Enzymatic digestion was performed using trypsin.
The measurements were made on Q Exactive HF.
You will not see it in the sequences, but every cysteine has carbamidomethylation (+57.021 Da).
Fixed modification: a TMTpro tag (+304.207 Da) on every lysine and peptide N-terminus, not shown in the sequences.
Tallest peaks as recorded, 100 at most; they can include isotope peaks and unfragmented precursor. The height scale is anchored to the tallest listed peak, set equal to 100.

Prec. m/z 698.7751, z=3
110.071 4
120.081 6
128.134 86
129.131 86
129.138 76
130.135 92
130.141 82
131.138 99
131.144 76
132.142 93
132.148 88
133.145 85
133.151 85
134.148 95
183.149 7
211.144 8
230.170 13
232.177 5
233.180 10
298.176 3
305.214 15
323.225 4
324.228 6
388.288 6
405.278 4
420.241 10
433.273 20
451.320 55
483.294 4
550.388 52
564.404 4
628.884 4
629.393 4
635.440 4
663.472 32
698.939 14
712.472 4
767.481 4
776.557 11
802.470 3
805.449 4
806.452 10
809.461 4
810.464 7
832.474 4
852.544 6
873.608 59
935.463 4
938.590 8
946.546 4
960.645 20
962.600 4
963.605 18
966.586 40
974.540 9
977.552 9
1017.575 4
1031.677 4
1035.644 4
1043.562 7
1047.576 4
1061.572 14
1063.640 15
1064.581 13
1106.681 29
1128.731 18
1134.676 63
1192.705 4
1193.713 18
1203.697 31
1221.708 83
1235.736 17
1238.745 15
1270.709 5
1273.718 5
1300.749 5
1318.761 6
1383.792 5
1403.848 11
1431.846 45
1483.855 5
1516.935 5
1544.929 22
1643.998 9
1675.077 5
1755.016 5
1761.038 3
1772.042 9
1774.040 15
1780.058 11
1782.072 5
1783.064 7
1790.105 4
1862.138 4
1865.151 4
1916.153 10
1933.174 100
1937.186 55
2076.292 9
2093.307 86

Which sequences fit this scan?
#1 DKNPASPLIVK | secure

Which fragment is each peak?
y1 at 451.320 | y2 at 550.388 | y3 at 663.472 | y4 at 776.557 | y5 at 873.608 | y6 at 960.645 | y7 at 1031.677 | y8 at 1128.731 | y10 at 1675.077 | b1 at 420.241 | b2 at 852.544 | b3 at 966.586 | b4 at 1063.640 | b5 at 1134.676 | b6 at 1221.708 | b7 at 1318.761 | b8 at 1431.846 | b9 at 1544.929 | b10 at 1643.998 | b6-H2O at 1203.697 | b7-H2O at 1300.749 | a3 at 938.590 | a4 at 1035.644 | a5 at 1106.681 | a6 at 1193.713 | a8 at 1403.848 | a9 at 1516.935 | internal PL-CO at 183.149 | internal PL at 211.144 | internal SPL at 298.176 | internal PLI at 324.228 | cleaved tag at 305.214 | reporter at 128.134 | reporter at 129.131 | reporter at 129.138 | reporter at 130.135 | reporter at 130.141 | reporter at 131.138 | reporter at 131.144 | reporter at 132.142 | reporter at 132.148 | reporter at 133.145 | reporter at 133.151 | reporter at 134.148

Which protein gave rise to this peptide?
GPRIN family member 3 (Gprin3, A0ABK0LZG4), residues 580 to 590.

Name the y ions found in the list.
y1, y2, y3, y4, y5, y6, y7, y8 and y10.